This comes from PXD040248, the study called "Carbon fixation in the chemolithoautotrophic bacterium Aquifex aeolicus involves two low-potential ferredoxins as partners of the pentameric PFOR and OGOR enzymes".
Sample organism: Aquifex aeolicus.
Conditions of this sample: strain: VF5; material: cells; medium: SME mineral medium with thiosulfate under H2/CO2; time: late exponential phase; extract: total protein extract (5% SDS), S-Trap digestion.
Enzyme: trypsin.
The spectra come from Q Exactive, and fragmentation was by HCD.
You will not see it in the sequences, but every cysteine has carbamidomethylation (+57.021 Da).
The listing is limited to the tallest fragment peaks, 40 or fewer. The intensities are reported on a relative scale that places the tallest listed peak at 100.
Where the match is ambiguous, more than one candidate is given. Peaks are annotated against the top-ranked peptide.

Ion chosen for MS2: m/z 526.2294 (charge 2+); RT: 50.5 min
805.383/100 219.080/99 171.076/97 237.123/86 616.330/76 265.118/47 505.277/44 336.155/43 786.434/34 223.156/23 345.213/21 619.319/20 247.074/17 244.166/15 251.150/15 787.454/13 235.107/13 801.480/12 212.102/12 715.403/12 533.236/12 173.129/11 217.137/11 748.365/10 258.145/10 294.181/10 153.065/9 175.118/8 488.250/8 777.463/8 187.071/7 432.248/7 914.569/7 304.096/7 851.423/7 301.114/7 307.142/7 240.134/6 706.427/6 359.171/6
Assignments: y2 +FK (294.181), y4 +PN (505.277), y5 +N (619.319), y6 +E (748.365), y7 +G (805.383), b2 +DM (247.074), b3 +G (304.096), y4-NH3 (488.250), a2 (219.080), int. GEN (301.114), int. PNF (359.171)
Match: DMGENPNFK (confidence 0.99)
Molecular formula: C44H66N12O16S; Explained intensity: 34%; Neutral mass: 1050.444 Da; Cleavage: one end was not made by the enzyme